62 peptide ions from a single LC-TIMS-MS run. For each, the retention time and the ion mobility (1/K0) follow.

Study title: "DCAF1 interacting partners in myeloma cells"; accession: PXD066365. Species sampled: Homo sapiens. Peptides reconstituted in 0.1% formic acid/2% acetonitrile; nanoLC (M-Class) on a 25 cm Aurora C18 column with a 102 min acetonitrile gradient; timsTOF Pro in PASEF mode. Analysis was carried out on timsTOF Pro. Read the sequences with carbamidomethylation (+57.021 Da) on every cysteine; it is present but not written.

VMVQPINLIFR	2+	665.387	100.3	0.954
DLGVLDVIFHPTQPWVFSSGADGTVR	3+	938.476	115.2	0.987
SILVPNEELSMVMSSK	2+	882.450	96.7	1.102
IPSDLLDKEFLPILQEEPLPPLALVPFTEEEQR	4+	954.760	118.0	1.121
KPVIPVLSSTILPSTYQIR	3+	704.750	96.4	0.860
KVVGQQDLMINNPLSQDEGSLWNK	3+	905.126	92.9	0.983
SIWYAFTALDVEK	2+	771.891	103.6	1.050
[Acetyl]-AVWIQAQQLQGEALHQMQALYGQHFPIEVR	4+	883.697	115.5	1.055
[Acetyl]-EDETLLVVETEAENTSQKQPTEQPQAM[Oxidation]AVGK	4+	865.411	86.4	0.921
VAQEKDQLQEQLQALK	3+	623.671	66.7	0.838
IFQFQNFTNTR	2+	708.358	81.7	0.949
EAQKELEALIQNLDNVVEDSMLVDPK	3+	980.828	118.1	1.099
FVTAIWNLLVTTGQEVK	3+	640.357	112.4	0.948
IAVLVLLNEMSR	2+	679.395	106.0	0.975
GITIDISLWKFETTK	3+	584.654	99.1	0.866
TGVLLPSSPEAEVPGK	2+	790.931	73.2	1.031
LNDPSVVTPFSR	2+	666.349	71.4	0.932
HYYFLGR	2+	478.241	51.8	0.843
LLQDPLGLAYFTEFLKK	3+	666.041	110.7	0.959
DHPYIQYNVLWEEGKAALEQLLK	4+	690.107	114.6	0.928
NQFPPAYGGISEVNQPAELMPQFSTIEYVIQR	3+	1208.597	111.2	1.149
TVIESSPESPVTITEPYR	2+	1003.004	79.0	1.137
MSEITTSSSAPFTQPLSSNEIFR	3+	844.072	96.0	0.962
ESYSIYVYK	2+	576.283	64.3	0.900
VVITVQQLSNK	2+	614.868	60.6	0.897
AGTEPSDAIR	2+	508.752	34.3	0.809
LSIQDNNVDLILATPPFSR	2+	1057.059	104.1	1.182
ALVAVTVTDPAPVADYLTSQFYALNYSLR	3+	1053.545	116.8	1.105
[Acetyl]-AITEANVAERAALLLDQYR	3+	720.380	96.0	0.979
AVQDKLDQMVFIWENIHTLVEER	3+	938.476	110.9	1.112
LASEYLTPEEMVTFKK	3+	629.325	83.8	0.853
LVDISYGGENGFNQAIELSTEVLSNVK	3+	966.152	114.5	1.136
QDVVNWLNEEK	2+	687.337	77.9	0.948
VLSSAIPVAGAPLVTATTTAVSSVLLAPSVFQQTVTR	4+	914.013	118.9	1.178
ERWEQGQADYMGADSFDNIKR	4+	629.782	69.3	0.880
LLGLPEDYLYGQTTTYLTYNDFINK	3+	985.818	111.3	1.143
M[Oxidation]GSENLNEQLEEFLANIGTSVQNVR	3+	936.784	115.2	1.123
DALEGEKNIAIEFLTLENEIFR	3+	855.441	118.8	1.078
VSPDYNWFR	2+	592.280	77.5	0.882
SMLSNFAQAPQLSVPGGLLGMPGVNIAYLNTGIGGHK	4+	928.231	112.1	1.122
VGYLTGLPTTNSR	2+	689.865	68.5	0.943
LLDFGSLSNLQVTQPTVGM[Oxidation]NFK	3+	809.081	102.6	0.954
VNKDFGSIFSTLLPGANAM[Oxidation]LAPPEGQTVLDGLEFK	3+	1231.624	112.7	1.171
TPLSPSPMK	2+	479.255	41.8	0.792
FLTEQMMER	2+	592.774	64.5	0.888
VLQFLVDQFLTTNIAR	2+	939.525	110.4	1.173
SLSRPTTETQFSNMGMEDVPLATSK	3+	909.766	83.0	0.971
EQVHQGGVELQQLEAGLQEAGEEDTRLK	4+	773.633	92.1	0.964
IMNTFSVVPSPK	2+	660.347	73.9	0.934
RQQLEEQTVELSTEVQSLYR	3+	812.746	91.2	1.021
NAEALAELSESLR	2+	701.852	84.9	0.979
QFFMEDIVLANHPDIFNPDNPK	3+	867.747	105.0	0.954
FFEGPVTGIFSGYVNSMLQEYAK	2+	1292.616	116.3	1.347
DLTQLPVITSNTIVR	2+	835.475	95.6	1.063
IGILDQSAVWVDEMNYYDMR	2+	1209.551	110.3	1.289
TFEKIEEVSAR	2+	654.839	47.5	0.948
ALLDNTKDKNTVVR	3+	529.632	39.8	0.820
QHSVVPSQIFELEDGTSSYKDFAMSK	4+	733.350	92.8	0.946
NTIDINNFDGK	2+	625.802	62.0	0.902
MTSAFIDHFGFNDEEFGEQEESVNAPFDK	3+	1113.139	100.6	1.065
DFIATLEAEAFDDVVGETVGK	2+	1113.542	118.8	1.247
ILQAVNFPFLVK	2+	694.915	102.1	0.984